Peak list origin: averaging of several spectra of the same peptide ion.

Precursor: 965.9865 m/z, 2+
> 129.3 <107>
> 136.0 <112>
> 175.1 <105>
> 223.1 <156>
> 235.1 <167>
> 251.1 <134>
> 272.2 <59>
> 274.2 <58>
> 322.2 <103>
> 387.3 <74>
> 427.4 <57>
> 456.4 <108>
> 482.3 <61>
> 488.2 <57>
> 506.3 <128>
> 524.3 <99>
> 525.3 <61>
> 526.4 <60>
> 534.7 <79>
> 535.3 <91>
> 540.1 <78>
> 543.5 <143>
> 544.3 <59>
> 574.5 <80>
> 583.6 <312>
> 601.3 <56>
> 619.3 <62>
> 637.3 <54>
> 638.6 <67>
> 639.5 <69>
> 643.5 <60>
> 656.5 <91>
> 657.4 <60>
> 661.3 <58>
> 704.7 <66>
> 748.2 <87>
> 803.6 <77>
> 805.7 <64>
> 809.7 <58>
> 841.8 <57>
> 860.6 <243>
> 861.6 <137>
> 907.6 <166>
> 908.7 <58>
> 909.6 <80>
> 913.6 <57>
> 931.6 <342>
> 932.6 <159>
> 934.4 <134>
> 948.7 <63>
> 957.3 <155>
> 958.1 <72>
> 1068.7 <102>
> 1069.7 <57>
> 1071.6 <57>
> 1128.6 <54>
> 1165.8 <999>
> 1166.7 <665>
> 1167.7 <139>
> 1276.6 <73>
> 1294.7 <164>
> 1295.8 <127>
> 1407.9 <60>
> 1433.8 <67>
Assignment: SYASDLEPHAGFISPAIR
Chance of being right: 0.99
Mods: none; Monoisotopic mass: 1929.9585 Da; Matched intensity: 68%; Bonds covered: 13 of 17; Order not fixed by the main ion series: S1-Y2, S4-D5, P15-I17
Fragment ions:
y_11 1165.8
y_11 isotope 1166.7
y_9 931.6
y_11(2+) 583.6
y_8 860.6
y_12 1294.7
y_9 isotope 932.6
a_2 223.1
p-H2O(2+) 957.3
y_5 543.5
y_8 isotope 861.6
b_2 251.1
b_5-H2O 506.3
y_12 isotope 1295.8
immonium Y 136.0
y_4 456.4
y_1 175.1
b_3 322.2
y_10 1068.7
b_5 524.3
y_6 656.5
y_11-H2O(2+) 574.5
y_7 803.6
y_6-NH3 639.5
y_15(2+) 805.7
b_6-H2O 619.3
y_13 1407.9
y_5 isotope 544.3
b_10 1071.6
y_10 isotope 1069.7
b_11 1128.6
b_6 637.3

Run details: Sample organism: Zea mays. Ions fragmented via HCD. Fragment masses are of low resolution, good to about 0.5 m/z.